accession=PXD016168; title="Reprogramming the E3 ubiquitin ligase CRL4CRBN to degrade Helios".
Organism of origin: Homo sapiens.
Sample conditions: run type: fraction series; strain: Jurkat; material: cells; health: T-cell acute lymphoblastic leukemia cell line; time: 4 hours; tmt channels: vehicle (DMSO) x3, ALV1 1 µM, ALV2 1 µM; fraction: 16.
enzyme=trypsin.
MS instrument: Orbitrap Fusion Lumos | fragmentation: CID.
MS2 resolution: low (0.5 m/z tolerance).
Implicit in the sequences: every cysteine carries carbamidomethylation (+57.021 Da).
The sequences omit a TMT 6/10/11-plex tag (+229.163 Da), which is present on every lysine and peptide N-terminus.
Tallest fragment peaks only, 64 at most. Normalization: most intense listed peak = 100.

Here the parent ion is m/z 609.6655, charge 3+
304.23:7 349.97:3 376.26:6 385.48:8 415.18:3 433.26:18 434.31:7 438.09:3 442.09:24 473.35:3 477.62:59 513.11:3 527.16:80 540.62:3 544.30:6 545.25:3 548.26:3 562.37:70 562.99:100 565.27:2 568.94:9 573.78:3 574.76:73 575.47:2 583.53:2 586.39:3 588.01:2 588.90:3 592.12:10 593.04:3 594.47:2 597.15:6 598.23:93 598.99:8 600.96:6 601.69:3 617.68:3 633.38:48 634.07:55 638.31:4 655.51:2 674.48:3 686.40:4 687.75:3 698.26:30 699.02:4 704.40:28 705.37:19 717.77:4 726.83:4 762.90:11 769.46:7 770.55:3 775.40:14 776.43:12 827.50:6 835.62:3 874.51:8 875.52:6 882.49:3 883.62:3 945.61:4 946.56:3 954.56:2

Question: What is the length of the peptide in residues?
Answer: It contains 17 residues.

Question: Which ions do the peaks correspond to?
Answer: 304.23 y2; 433.26 y3; 633.38 y5; 704.40 y6; 775.40 y7; 874.51 y8; 945.61 y9; 473.35 y9 2+; 600.96 y12 2+; 769.46 b7; 385.48 b7 2+; 882.49 b8; 442.09 b8 2+; 477.62 b9 2+; 527.16 b10 2+; 598.23 b12 2+; 762.90 b15 2+; 544.30 y4-H2O; 686.40 y6-H2O; 562.37 y4 or b11 2+; 434.31 y3 iso1; 770.55 b7 iso1

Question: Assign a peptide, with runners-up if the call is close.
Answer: PSAAAAAIAVAAAEEER
P(correct): 99%
Alternatives: n/a

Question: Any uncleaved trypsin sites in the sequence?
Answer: No.

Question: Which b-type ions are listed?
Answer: b7, b8, b9, b10, b12 and b15.